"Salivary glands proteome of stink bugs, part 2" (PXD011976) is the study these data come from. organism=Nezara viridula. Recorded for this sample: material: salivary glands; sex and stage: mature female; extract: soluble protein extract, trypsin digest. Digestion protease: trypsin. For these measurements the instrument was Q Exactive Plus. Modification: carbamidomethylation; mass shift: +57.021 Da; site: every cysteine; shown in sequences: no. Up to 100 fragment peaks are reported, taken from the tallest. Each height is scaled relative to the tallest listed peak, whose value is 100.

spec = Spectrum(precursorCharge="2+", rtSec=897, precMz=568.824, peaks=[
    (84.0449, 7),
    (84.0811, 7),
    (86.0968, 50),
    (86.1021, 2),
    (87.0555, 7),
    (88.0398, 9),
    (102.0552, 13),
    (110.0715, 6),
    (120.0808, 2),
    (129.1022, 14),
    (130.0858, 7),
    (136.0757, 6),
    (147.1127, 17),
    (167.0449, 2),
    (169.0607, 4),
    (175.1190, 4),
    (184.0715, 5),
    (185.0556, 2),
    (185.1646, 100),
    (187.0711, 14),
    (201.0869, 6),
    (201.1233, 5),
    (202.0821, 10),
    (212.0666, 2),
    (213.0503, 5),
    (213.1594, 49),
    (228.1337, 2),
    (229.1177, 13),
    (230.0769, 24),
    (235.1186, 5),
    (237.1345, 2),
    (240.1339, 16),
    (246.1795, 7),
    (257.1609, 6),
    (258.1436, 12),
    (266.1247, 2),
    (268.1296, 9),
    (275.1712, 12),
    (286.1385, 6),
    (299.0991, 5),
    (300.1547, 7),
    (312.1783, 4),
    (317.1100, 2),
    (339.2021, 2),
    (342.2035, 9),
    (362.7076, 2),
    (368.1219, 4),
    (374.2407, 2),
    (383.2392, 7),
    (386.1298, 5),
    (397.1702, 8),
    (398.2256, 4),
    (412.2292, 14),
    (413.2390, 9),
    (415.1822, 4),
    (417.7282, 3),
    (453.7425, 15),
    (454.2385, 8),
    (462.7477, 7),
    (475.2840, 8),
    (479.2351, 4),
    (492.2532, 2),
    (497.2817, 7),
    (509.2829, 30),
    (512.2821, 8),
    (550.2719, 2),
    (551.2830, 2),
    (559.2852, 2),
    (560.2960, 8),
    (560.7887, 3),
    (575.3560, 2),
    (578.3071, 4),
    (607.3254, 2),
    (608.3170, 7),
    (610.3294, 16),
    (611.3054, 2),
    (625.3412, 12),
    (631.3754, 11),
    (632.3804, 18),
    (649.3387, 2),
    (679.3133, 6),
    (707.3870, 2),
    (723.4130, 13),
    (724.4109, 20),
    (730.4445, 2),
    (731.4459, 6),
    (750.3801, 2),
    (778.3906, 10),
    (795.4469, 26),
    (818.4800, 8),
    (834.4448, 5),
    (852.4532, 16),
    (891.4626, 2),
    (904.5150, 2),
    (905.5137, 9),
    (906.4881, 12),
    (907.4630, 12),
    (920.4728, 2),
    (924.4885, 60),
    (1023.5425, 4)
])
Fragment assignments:
ion	m/z
y1 +K	147.1127
y2 +V	246.1795
y3 +H	383.2392
y4 +N	497.2817
y5 +Q	625.3412
y6 +V	724.4109
y6^2	362.7076
y7 +A	795.4469
y7^2	398.2256
y8 +E	924.4885
y8^2	462.7477
y9^2 +V	512.2821
b2 +LV	213.1594
b3 +E	342.2035
b4 +A	413.2390
b8	891.4626
y1-18	129.1022
y1-17	130.0858
y5-17	608.3170
y6-17	707.3870
y8-17	907.4630
y8-18^2	453.7425
y8-17^2	454.2385
a2	185.1646
EA internal	201.0869
VE-28 internal	201.1233
VQ internal	228.1337
VE internal	229.1177
HV internal	237.1345
VEA internal	300.1547
VQNH internal	479.2351
E-18 immonium	84.0449
K-17 immonium	84.0811
L/I immonium	86.0968
N immonium	87.0555
E immonium	102.0552
H immonium	110.0715
Sequence: LVEAVQNHVK - very strong
PTMs: none
Calculated mass: 1135.6350 Da
Intensity explained: 56%
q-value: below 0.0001
Protein's organism: Nezara viridula
Order not fixed by the main ion series: none
Apparently also in the isolation window: EGVELTPHQK [z=2] - b2 187.0711, y2 275.1712, b3 286.1385, y3 412.2292, b4 415.1822, y4 509.2829, y5 610.3294, y6 723.4130, y7 852.4532